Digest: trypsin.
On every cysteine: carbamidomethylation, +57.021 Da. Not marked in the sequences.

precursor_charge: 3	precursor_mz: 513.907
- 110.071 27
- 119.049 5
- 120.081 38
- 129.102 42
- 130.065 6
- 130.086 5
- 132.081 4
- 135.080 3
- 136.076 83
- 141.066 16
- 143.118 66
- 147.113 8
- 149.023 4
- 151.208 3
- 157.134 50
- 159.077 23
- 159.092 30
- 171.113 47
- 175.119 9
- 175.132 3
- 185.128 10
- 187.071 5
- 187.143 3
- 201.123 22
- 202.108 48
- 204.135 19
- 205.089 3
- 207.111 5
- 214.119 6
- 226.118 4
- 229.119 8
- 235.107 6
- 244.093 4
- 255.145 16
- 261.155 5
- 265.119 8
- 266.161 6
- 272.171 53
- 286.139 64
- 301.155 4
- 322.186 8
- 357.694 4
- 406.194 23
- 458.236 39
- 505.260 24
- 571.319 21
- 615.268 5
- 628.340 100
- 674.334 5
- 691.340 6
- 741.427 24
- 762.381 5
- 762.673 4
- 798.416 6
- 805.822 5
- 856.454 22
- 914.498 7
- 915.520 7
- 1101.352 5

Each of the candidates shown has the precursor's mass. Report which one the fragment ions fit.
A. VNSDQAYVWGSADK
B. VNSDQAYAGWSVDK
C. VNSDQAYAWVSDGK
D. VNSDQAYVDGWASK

Pick C, VNSDQAYAWVSDGK. b and y ions matched in the spectrum: 5 for A, 6 for B, 9 for C and 5 for D.

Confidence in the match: very strong
Ions assigned:
  147.113 y1
  204.135 y2
  406.194 y4
  505.260 y5
  691.340 y6
  762.381 y7
  214.119 b2
  301.155 b3
  615.268 b6
  129.102 y1-H2O
  130.086 y1-NH3
  136.076 Y immonium
  159.092 W immonium